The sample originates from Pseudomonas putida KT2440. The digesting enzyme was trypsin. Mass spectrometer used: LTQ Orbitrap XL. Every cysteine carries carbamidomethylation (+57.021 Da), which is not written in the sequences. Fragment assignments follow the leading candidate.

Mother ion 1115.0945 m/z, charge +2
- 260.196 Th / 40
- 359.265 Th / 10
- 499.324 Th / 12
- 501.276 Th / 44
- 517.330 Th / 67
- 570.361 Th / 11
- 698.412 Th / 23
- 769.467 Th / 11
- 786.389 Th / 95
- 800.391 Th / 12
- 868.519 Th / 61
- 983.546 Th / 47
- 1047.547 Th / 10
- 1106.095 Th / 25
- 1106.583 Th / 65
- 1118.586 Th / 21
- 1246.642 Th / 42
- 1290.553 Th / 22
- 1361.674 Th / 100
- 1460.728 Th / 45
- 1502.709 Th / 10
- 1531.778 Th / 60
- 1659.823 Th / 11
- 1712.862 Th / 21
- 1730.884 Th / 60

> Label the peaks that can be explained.
260.196: y2 +LK | 359.265: y3 +V | 517.330: y5 +SA | 1047.547: y10 | 1118.586: y11 +A | 1246.642: y12 +Q | 1361.674: y13 +D | 1460.728: y14 +V | 1531.778: y15 +A | 1659.823: y16 +Q | 1730.884: y17 +A | 499.324: b5 | 570.361: b6 +A | 698.412: b7 +Q | 769.467: b8 +A | 868.519: b9 +V | 983.546: b10 +D | 800.391: b16^2 | 1712.862: b17 +I | 1106.095: prec-H2O^2 | 1106.583: prec-NH3^2

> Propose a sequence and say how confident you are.
KLGTVAQAVDQACEGAISAVLK
Estimated confidence: 0.99

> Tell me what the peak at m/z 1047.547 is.
m/z 1047.547 is labelled y10, which refers to the last 10 residues (CEGAISAVLK), charge 1+.